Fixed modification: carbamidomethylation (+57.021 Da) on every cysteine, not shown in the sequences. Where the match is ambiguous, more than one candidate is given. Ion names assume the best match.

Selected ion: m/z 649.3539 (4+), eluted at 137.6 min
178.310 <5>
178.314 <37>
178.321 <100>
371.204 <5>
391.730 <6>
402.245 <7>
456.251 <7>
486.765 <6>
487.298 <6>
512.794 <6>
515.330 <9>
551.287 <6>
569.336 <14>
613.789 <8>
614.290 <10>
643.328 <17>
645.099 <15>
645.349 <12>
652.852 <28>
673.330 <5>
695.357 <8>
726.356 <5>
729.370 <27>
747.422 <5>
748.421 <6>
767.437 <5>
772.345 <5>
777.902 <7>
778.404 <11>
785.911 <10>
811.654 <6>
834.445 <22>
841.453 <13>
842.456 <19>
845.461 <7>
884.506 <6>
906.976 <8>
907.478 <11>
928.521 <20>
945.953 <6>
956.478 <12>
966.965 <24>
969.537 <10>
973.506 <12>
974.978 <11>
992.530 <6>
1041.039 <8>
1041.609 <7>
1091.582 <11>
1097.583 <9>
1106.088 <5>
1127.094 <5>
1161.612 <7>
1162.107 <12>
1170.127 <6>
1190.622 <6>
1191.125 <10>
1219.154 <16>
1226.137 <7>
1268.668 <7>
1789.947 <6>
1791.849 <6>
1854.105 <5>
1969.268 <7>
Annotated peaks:
y(11)(2+)	486.77
y(12)(2+) +E	551.29
y(15)(2+) +DQL	729.37
y(16)(2+) +L	785.91
y(17)(2+) +L	842.46
y(18)(2+) +E	906.98
z(16)(2+)	777.90
z(17)(2+) +L	834.45
z(21)(2+)	1041.04
z(22)(2+) +L	1097.58
z(23)(2+) +Q	1161.61
b(8)(2+)	391.73
b(9)(2+) +E	456.25
b(10)(2+) +L	512.79
b(11)(2+) +L	569.34
b(14)(2+) +DQL	747.42
c(4)	402.25
c(5) +L	515.33
c(9)	928.52
c(10) +L	1041.61
c(19)(2+)	969.54
c(25)(2+)	1219.15
parent-NH3(4+)	645.10
parent-NH3(4+) M+1	645.35
z(16)(2+) M+1	778.40
y(18)(2+) M+1	907.48
z(23)(2+) M+1	1162.11
Sequence: KAGQLNGLELLDQLEGLAGDAGAGKR
Estimated confidence: strong, 90%
Monoisotopic mass: 2593.3824 Da
Explained intensity: 41%
Backbone bonds with an ion: 11 of 25
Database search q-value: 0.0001
Order not fixed by the main ion series: K1-G3, N6-L8, D12-L14, G16-G19, D20-K25

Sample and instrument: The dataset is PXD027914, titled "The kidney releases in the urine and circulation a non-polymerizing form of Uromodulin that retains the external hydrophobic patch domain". Sample details: organism: Homo sapiens; method: Orbitrap Fusion Lumos, trypsin digest, EThcD. Proteins were subjected to digestion with trypsin. Which fragmentation method? EThcD.